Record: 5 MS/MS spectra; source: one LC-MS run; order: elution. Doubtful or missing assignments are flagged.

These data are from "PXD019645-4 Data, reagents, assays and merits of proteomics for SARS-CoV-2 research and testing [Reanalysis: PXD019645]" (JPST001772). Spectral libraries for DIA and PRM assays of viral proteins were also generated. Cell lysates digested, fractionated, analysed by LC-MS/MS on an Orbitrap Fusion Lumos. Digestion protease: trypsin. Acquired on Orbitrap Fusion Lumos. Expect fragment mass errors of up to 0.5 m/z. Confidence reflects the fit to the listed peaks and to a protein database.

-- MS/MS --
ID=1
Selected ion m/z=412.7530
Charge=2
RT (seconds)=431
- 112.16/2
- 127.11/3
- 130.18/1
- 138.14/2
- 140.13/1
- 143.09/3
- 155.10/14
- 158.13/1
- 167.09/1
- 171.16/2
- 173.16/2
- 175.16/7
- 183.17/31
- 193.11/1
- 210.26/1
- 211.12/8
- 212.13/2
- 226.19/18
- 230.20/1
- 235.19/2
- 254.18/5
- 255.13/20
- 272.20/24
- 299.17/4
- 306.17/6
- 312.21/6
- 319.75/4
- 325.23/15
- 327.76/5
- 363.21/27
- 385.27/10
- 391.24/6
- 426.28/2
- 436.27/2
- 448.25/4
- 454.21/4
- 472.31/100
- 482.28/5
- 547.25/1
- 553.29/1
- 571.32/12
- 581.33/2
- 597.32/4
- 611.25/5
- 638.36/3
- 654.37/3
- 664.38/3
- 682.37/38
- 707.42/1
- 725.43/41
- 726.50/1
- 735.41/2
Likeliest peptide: none found

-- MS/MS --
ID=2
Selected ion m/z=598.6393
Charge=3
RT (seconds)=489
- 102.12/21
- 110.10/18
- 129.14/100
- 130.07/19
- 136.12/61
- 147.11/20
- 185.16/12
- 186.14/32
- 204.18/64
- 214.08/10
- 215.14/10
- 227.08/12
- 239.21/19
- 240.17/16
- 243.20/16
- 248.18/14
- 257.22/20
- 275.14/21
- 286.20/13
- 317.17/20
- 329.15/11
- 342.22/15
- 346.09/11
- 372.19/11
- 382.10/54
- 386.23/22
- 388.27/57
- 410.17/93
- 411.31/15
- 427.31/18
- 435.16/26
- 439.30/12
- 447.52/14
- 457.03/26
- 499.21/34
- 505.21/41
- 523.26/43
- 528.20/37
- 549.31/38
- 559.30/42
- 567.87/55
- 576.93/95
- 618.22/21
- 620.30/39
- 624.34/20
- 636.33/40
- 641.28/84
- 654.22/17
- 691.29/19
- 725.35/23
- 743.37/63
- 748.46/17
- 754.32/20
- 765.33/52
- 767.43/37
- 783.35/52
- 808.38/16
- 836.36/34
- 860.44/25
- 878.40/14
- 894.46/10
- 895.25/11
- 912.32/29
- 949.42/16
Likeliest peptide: unknown

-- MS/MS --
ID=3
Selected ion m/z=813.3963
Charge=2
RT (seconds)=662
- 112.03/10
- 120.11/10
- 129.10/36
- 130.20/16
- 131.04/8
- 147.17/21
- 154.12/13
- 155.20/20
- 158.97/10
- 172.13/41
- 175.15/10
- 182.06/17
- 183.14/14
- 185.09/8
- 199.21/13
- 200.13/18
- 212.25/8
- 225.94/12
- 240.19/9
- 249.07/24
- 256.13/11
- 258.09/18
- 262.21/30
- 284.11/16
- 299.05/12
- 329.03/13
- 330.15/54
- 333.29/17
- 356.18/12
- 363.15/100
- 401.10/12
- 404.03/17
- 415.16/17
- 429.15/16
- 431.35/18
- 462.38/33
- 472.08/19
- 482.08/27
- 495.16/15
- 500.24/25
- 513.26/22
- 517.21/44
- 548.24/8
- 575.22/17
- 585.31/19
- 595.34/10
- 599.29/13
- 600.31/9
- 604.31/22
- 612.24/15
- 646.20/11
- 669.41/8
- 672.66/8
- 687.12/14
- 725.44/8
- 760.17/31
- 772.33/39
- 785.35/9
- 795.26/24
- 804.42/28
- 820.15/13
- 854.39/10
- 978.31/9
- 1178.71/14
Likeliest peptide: unknown

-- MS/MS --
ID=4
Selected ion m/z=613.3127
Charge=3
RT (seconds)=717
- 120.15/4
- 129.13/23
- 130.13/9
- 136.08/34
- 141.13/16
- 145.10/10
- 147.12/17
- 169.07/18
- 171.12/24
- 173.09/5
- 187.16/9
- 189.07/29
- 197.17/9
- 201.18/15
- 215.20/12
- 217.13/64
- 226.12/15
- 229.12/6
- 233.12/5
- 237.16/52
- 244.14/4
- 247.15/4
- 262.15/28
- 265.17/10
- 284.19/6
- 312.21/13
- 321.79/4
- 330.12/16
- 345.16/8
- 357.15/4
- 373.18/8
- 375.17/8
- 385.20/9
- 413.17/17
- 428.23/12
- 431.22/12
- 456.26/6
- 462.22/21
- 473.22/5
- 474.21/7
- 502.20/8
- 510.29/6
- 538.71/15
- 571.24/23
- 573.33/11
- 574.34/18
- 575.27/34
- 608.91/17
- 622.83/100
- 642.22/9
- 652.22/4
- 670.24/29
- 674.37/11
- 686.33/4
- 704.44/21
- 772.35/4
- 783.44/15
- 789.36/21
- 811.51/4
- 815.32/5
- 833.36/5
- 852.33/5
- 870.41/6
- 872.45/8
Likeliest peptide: no confident match

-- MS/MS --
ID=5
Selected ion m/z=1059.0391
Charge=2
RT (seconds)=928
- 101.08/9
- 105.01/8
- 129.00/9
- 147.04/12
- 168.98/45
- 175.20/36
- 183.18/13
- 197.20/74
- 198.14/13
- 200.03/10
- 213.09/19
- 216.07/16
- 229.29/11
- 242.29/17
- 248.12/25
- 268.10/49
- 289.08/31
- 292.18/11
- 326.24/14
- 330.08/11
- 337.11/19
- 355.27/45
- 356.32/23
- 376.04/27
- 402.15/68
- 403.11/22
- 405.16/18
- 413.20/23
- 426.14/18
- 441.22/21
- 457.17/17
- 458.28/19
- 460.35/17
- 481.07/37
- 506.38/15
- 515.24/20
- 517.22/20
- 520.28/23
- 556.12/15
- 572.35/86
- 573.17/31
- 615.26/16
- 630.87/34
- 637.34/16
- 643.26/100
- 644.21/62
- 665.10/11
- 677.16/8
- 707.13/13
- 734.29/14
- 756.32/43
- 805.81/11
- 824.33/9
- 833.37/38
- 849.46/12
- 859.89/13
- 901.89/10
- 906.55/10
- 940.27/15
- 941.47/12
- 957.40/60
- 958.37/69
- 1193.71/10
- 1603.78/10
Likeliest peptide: unidentified